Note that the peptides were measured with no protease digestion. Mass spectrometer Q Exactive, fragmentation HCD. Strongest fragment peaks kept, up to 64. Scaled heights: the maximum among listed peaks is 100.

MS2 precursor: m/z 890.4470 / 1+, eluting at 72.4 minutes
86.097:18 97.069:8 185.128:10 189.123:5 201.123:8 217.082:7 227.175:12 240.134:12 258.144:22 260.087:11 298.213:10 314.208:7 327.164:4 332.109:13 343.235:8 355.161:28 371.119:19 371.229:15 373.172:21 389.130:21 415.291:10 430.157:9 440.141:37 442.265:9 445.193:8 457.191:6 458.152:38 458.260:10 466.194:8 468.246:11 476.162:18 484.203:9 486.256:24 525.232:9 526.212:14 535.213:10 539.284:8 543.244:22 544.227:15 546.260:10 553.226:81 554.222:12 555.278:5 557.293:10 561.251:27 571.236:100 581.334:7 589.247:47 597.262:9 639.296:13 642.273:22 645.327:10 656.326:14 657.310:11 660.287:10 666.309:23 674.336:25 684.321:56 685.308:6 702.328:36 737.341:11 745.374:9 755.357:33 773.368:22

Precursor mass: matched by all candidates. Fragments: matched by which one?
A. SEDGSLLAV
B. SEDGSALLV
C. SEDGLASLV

A, that is, SEDGSLLAV.

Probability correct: 0.99
Peak labels: [(86.097, "immonium L/I"), (189.123, "y2"), (217.082, "b2"), (240.134, "int(GSL-H2O)"), (258.144, "int(GSL)"), (260.087, "int(DGS)"), (298.213, "int(LLA)"), (314.208, "int(SLL)"), (332.109, "b3"), (371.119, "b4-H2O"), (371.229, "int(GSLL)"), (373.172, "int(DGSL)"), (389.130, "b4"), (415.291, "y4"), (458.152, "b5-H2O"), (476.162, "b5"), (561.251, "a6"), (571.236, "b6-H2O"), (589.247, "b6"), (674.336, "a7"), (684.321, "b7-H2O"), (702.328, "b7"), (745.374, "a8"), (755.357, "b8-H2O"), (773.368, "b8")]